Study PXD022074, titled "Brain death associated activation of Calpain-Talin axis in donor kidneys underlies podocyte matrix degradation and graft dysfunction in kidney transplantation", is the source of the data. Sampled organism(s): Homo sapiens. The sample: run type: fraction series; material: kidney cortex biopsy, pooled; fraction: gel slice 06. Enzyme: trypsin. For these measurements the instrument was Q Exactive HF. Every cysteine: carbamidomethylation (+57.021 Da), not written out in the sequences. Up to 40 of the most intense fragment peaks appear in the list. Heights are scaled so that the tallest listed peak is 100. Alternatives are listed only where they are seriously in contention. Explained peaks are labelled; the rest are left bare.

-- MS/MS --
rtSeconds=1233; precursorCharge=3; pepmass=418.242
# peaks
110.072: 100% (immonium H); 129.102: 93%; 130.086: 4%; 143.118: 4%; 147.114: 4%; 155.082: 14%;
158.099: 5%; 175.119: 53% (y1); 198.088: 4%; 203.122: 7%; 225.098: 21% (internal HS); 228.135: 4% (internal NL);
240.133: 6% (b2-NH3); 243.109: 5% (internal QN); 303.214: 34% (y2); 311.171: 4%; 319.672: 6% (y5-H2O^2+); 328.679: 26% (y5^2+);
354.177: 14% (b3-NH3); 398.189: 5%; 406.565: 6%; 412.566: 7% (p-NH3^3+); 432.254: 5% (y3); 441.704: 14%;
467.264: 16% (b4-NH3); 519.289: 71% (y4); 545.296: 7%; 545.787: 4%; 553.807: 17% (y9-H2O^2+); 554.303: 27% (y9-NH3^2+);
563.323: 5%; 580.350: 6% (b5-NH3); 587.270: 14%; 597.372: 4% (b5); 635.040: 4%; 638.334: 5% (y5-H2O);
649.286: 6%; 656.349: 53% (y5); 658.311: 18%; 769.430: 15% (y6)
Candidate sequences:
- KQNLLHSEKR (firm, 99%)
Calculated mass: 1251.7048 Da | Share of listed intensity explained: 69% | Cleavages seen: 6 of 9 | Source protein: Protein phosphatase 1 regulatory subunit 12A (PPP1R12A, O14974) | Taxon: Homo sapiens | Order not fixed by the main ion series: K1-L4